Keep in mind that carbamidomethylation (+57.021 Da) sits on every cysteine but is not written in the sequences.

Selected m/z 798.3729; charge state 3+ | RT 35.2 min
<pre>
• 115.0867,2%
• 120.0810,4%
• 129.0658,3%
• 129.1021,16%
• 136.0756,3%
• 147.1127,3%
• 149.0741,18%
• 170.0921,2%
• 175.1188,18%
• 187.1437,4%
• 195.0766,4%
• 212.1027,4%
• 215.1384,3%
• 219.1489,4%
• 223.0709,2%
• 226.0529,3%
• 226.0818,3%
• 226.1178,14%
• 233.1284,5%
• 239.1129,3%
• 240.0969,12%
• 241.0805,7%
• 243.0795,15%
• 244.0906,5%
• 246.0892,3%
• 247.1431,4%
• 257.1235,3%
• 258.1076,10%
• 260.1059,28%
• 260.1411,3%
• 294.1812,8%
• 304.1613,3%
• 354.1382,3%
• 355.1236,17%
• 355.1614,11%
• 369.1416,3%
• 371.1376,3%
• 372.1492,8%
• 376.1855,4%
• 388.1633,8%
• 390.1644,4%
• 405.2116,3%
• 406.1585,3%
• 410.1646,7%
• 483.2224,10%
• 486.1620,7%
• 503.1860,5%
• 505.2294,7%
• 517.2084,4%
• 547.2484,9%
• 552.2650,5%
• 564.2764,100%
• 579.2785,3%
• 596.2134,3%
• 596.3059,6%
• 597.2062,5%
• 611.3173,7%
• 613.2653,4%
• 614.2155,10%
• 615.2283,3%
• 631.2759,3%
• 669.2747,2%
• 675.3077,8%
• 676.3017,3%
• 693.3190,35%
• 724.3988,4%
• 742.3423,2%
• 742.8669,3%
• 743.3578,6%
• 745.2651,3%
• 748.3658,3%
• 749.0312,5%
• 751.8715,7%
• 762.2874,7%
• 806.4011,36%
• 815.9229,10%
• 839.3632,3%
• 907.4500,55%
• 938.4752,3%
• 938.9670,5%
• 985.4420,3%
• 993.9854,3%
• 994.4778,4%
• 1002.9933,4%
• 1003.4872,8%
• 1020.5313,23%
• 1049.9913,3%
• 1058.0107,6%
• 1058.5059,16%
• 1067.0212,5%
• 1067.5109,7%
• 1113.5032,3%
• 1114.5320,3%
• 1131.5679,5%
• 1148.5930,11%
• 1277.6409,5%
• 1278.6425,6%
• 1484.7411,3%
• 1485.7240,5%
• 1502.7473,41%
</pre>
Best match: MQQEN[+0.9840]MKPQEQLTLEPYER (85%); MQQENMKPQEQLTLEPYER as its M+1 isotope (15%)
Modifications: deamidation on N5
Elemental formula: C101H161N27O36S2
Calculated monoisotopic mass: 2392.1039 Da
Precursor error: -2.9 ppm
Intensity explained: 69%
Backbone bonds with an ion: 14 of 18
From protein: rRNA 2'-O-methyltransferase fibrillarin (FBL, P22087)
Protein positions: 286-304
Protein's organism: Homo sapiens
What each peak is (first sequence): [(136.0756, "immonium Y"), (175.1188, "y(1)"), (187.1437, "LT-CO internal"), (215.1384, "LT internal"), (226.1178, "PQ internal"), (240.0969, "QE-H2O internal"), (243.0795, "b(2)-NH3"), (257.1235, "QQ internal"), (258.1076, "QE internal"), (260.1059, "b(2)"), (260.1411, "MK internal"), (304.1613, "y(2)"), (355.1614, "PQE internal"), (371.1376, "b(3)-NH3"), (388.1633, "b(3)"), (390.1644, "EPY internal"), (483.2224, "PQEQ internal"), (517.2084, "b(4)"), (547.2484, "y(4)-NH3"), (564.2764, "y(4)"), (596.3059, "PQEQL internal"), (614.2155, "b(5)-H2O"), (675.3077, "y(5)-H2O"), (676.3017, "y(5)-NH3"), (693.3190, "y(5)"), (742.8669, "y(12)-H2O++"), (743.3578, "y(12)-NH3++"), (745.2651, "b(6)-H2O"), (751.8715, "y(12)++"), (806.4011, "y(6)"), (815.9229, "y(13)++"), (907.4500, "y(7)"), (938.9670, "y(15)++"), (994.4778, "y(16)-H2O++"), (1003.4872, "y(16)++"), (1020.5313, "y(8)"), (1058.5059, "y(17)-H2O++"), (1067.5109, "y(17)++"), (1131.5679, "y(9)-NH3"), (1148.5930, "y(9)"), (1277.6409, "y(10)"), (1278.6425, "y(10) 13C"), (1484.7411, "y(12)-H2O"), (1485.7240, "y(12)-NH3"), (1502.7473, "y(12)")]

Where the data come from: organism=Homo sapiens. Proteins were proteolysed with trypsin. The experiment used HCD for fragmentation.